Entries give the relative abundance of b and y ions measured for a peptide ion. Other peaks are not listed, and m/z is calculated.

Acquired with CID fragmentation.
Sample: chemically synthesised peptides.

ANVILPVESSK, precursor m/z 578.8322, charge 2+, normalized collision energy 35
759.425 | 100 y7
646.341 | 93 y6
872.509 | 86 y8
511.324 | 45 b5
285.156 | 37 b3
398.240 | 34 b4
971.577 | 20 y9
186.087 | 16 b2
486.292 | 7 y9(2+)
543.314 | 4 y10(2+)
321.177 | 2 y3
450.219 | 2 y4
836.488 | 2 b8
234.145 | 1 y2
549.288 | 1 y5
707.445 | 1 b7
923.520 | 1 b9

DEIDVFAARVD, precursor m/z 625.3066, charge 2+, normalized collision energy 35
558.788 | 100 b10(2+)
678.357 | 84 y6
1017.500 | 79 b9
509.254 | 74 b9(2+)
572.256 | 59 b5
531.289 | 35 y5
389.214 | 34 y3
861.399 | 34 b8
460.251 | 31 y4
892.452 | 30 y8
790.362 | 27 b7
719.325 | 20 b6
233.113 | 18 y2
503.272 | 16 y9(2+)
245.077 | 13 b2
473.188 | 12 b4
358.161 | 10 b3
567.793 | 10 y10(2+)
777.425 | 10 y7
1005.536 | 9 y9
1116.568 | 4 b10
339.682 | 3 y6(2+)
446.730 | 2 y8(2+)

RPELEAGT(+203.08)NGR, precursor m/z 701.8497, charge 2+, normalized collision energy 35
778.369 | 100 y6
1246.591 | 95 y10
625.330 | 81 b5
1020.496 | 61 y8
1149.538 | 53 y9
254.161 | 43 b2
383.204 | 34 b3
623.799 | 24 y10(2+)
575.273 | 16 y9(2+)
1228.580 | 11 b10
907.412 | 10 y7
496.288 | 7 b4
650.310 | 7 y4
232.140 | 4 y2
510.751 | 4 y8(2+)
614.794 | 4 b10(2+)
1171.559 | 4 b9
696.367 | 3 b6
346.183 | 2 y3
454.209 | 2 y7(2+)
529.262 | 2 b8(2+)
586.283 | 2 b9(2+)
707.332 | 2 y5
753.389 | 2 b7
1057.516 | 2 b8
354.170 | 1 y5(2+)

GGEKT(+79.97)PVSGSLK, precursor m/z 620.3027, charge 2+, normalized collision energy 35
687.404 | 100 y7
491.282 | 28 y5
553.202 | 26 b5
498.760 | 21 y9(2+)
372.188 | 18 b4
591.792 | 14 y11(2+)
749.323 | 11 b7
868.418 | 10 y8
563.281 | 9 y10(2+)
404.250 | 8 y4
1093.493 | 7 b11
590.351 | 6 y6
996.513 | 6 y9
347.229 | 4 y3
980.408 | 4 b10
260.197 | 3 y2
547.250 | 3 b11(2+)
836.355 | 3 b8
244.093 | 2 b3
434.712 | 2 y8(2+)
893.376 | 2 b9
418.681 | 1 b8(2+)
447.192 | 1 b9(2+)
650.255 | 1 b6